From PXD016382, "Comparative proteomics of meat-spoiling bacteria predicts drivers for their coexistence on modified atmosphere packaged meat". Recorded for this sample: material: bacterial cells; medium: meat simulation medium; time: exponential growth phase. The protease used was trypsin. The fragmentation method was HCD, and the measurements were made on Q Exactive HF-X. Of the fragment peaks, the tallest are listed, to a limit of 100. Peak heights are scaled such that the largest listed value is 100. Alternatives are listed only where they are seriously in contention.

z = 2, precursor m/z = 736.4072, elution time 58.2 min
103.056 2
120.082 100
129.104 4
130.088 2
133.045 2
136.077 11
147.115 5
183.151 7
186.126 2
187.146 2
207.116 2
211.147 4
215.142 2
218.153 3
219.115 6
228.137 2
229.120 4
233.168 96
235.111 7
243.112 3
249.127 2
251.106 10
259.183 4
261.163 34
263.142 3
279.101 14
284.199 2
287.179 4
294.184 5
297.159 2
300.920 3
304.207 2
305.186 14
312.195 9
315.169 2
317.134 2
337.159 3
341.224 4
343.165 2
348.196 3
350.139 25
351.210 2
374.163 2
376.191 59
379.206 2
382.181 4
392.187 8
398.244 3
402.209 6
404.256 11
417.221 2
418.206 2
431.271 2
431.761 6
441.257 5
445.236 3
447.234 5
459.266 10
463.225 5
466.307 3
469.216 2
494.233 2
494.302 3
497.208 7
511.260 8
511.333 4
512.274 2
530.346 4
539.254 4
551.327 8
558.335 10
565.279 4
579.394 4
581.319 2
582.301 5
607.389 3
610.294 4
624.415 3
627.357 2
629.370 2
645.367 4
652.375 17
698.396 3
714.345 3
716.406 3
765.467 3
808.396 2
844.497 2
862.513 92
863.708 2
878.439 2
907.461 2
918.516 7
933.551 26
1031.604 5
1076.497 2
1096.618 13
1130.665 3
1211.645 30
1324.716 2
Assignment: FLDYAPITFVSAK [near certain, 99%]
Theoretical neutral mass: 1470.7759 Da
Precursor mass error: +16.3 ppm
Intensity explained: 80%
Order not shown by the fragments: F1-L2, P6-I7
Ion assignments: F immonium (120.08), a2 (233.17), y8 (862.51), b3 (376.19), b2 (261.16), y11 (1211.65), y9 (933.55), int(DYA) (350.14), y6 (652.38), y3 (305.19), int(DY) (279.10), y10 (1096.62), Y immonium (136.08), y4 (404.26), int(DY-28) (251.11), int(PITFV) (558.34), int(PITF) (459.27), int(PIT) (312.20), a4 (511.26), y5 (551.33), int(LDY) (392.19), int(PI-28) (183.15), int(YA) (235.11), y8^2+ (431.76), y1 (147.12), int(LDYA) (463.23), a5 (582.30), int(PIT-18) (294.18), b5 (610.29), int(PI) (211.15), y3-18 (287.18), b4 (539.25), int(PITFVS) (645.37), y1-18 (129.10), int(LD) (229.12), a3 (348.20), y2 (218.15), int(TF) (249.13), int(YA-28) (207.12), y8-18 (844.50), int(IT) (215.14), y1-17 (130.09), int(IT-28) (187.15)